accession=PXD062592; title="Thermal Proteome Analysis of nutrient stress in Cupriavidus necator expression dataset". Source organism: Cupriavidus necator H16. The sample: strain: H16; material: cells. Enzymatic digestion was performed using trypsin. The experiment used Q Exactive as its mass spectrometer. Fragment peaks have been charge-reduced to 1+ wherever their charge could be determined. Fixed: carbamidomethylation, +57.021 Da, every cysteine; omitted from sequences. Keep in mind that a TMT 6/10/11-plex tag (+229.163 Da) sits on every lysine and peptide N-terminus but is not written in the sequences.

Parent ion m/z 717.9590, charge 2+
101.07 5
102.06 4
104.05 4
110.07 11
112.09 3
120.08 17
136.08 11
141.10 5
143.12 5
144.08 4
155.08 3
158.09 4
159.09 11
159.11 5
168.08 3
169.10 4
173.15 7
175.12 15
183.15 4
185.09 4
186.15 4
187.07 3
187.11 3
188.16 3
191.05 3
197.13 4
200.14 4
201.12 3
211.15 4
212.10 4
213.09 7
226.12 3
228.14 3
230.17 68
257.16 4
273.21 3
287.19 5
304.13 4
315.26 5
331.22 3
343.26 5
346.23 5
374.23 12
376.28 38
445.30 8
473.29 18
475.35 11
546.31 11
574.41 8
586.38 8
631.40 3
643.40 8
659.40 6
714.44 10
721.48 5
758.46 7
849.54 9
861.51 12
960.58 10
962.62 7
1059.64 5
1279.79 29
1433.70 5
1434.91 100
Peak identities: 376.28 -> y1; 475.35 -> y2; 574.41 -> y3; 721.48 -> y4; 849.54 -> y6; 962.62 -> y7; 287.19 -> b1; 374.23 -> b2; 473.29 -> b3; 586.38 -> b4; 643.40 -> b5; 714.44 -> b6; 861.51 -> b7; 960.58 -> b8; 1059.64 -> b9; 346.23 -> a2; 445.30 -> a3; 1434.91 -> parent; 120.08 -> imm(F); 230.17 -> whole tag
Possible peptides:
1. GSVIGAFVVK | firm, 99%
PTMs: only the fixed ones
Formula: C62[13C]8H117N13[15N]2O16
Theoretical neutral mass: 1433.9012 Da
Precursor mass error: +1.6 ppm
Matched intensity: 60%
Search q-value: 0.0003
Termini: one end was not made by the enzyme